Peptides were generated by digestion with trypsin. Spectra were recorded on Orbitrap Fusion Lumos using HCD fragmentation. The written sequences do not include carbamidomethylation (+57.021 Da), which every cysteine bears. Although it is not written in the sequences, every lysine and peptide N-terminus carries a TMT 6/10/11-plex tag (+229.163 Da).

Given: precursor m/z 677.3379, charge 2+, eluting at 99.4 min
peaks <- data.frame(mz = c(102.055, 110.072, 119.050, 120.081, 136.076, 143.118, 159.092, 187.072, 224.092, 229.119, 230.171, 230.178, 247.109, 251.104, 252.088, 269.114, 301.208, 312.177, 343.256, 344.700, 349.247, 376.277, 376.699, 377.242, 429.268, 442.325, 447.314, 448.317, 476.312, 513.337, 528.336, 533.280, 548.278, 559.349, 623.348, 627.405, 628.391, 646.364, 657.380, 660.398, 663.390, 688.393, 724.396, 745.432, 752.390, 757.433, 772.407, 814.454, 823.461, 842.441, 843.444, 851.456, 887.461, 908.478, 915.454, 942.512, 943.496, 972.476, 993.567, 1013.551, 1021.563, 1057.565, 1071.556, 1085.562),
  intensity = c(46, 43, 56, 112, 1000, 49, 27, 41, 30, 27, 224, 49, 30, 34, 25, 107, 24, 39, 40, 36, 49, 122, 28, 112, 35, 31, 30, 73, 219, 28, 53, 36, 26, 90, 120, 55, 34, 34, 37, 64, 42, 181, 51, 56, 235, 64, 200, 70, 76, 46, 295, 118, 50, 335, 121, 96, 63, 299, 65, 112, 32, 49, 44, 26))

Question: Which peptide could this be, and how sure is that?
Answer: FVM(+15.99)EYGIYS (99%)

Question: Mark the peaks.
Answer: 269.114 = y_2; 377.242 = b_1; 476.312 = b_2; 623.348 = b_3; 752.390 = b_4; 915.454 = b_5; 972.476 = b_6; 1085.562 = b_7; 251.104 = y_2-H2O; 559.349 = b_3-CH4SO; 688.393 = b_4-CH4SO; 851.456 = b_5-CH4SO; 908.478 = b_6-CH4SO; 1021.563 = b_7-CH4SO; 349.247 = a_1; 448.317 = a_2; 724.396 = a_4; 887.461 = a_5; 1057.565 = a_7; 102.055 = immonium E; 120.081 = immonium F; 136.076 = immonium Y; 230.171 = tag ion

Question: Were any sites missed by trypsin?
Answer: No, none.